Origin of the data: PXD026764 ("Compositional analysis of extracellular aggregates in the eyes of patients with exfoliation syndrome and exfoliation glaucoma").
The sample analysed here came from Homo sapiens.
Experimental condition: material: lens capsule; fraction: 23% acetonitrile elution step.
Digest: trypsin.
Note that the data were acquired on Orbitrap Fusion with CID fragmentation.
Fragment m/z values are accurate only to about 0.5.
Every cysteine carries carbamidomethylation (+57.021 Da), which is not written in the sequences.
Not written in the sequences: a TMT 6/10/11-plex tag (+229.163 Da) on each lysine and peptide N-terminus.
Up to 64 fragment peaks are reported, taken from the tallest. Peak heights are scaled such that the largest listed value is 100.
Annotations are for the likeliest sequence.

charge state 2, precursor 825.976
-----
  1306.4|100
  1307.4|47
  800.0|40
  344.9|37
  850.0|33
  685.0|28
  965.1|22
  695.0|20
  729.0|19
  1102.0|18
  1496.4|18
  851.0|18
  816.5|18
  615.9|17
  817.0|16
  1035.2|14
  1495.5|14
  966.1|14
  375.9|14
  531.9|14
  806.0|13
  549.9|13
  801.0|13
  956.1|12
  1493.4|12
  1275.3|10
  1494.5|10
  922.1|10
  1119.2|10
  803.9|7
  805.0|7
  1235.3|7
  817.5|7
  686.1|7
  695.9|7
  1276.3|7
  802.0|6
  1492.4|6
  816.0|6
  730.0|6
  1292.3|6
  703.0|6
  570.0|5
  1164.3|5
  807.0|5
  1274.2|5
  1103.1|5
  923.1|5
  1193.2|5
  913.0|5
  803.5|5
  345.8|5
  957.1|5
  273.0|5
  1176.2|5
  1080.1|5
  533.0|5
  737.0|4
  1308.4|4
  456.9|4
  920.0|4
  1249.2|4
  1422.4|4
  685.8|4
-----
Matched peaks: 375.9 y1 +K; 531.9 y3 +GV; 695.0 y4 +Y; 922.1 y6 +VQ; 1035.2 y7 +I; 1164.3 y8 +E; 1235.3 y9 +A; 1306.4 y10 +A; 344.9 b1 +N(deam); 615.9 b4 +AAE; 729.0 b5 +I; 956.1 b7 +VQ; 1119.2 b8 +Y; 1176.2 b9 +G; 1275.3 b10 +V; 456.9 y2-18; 806.0 y5-17; 816.5 parent-18^2+; 533.0 y3 13C; 695.9 y4 13C; 730.0 b5 13C; 807.0 y5-17 13C; 923.1 y6 13C; 957.1 b7 13C; 1276.3 b10 13C; 1307.4 y10 13C
Rank 1: N(deam)AAEIVQYGVK (confidence 0.98)
Elemental formula: C69[13C]8H125N15[15N]2O22
Intensity explained: 51%
Cleavages seen: 9 of 10
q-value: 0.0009
Protein match: Semaphorin-3C (SEMA3C, Q99985)
Residues: 574-584